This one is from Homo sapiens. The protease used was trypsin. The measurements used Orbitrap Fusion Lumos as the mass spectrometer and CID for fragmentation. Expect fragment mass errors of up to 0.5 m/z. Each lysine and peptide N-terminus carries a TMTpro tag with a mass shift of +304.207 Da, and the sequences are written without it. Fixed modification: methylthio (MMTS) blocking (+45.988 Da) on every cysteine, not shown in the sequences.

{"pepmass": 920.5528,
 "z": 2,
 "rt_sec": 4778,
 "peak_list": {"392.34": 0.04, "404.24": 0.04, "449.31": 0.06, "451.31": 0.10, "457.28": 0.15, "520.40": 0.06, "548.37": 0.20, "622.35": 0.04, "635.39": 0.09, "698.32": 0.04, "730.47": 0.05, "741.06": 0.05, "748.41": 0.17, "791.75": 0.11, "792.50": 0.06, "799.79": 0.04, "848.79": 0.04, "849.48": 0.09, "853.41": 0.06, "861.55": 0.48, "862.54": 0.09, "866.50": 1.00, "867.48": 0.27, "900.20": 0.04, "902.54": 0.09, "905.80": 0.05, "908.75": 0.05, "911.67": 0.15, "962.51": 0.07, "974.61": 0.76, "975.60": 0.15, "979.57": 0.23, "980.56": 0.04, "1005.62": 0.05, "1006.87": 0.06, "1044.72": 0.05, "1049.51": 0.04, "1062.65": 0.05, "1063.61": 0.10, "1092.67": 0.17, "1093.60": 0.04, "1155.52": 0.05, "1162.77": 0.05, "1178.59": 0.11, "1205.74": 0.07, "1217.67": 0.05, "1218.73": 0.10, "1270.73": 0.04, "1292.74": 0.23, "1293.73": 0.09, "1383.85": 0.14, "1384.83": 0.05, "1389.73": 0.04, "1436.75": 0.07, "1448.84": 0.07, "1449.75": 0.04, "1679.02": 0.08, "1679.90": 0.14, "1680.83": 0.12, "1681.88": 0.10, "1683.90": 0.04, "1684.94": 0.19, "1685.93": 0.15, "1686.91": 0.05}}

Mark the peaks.
392.34: b1, 449.31: b2, 457.28: y4, 520.40: a3, 548.37: b3, 635.39: b4, 698.32: y7, 730.47: b5-H2O, 748.41: b5, 849.48: y9-NH3, 861.55: b6, 862.54: b6 iso1, 866.50: y9, 867.48: y9 iso1, 911.67: precursor-H2O(2+), 962.51: y10-NH3, 974.61: b7, 975.60: b7 iso1, 979.57: y10, 980.56: y10 iso1, 1092.67: y11, 1093.60: y11 iso1, 1205.74: y12, 1270.73: b11, 1292.74: y13, 1293.73: y13 iso1, 1383.85: b12, 1384.83: b12 iso1, 1448.84: y15, 1449.75: y15 iso1

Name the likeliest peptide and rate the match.
- SGVSLLIPAGAIPQGR (very strong)

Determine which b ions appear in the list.
b1, b2, b3, b4, b5, b6, b7, b11 and b12.